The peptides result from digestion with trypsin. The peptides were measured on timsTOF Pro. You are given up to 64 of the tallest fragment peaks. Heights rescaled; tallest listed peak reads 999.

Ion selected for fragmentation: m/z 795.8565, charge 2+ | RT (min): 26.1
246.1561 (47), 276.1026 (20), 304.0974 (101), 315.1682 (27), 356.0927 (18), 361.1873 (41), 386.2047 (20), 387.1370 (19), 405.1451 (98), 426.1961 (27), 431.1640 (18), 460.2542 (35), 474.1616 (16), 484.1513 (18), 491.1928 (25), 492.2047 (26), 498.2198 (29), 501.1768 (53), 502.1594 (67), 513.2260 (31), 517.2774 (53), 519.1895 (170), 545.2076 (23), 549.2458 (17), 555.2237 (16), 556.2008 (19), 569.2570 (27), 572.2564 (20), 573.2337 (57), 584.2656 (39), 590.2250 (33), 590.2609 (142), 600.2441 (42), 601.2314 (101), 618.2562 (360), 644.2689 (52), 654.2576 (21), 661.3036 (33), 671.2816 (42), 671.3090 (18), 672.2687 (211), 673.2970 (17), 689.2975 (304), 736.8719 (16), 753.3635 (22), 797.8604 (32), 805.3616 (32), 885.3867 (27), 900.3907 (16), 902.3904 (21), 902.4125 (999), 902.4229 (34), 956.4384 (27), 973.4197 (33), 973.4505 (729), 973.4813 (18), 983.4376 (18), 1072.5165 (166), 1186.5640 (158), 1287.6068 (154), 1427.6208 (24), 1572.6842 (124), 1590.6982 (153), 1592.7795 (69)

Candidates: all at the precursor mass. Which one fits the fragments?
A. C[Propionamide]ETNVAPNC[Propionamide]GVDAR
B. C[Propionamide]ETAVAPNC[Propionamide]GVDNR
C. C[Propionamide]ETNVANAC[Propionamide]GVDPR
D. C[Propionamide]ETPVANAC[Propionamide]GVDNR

Pick A, C[Propionamide]ETNVAPNC[Propionamide]GVDAR. Counting the matched b and y ions gives 16 for A, 4 for B, 10 for C and 5 for D.

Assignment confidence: firm
Peak identities:
y2	246.16
a2	276.10
b2	304.10
internal TNV	315.17
y3	361.19
internal TNVA	386.20
b3-H2O	387.14
b3	405.15
y4	460.25
a4	491.19
b4-H2O	501.18
b4-NH3	502.16
y5	517.28
b4	519.19
a5	590.26
b5-H2O	600.24
b5-NH3	601.23
b5	618.26
a6	661.30
b6-H2O	671.28
b6-NH3	672.27
y6-H2O	673.30
b6	689.30
y7	805.36
y8-NH3	885.39
b8	900.39
y8	902.41
y9-NH3	956.44
y9	973.45
y10	1072.52
y11	1186.56
y12	1287.61
precursor	1590.70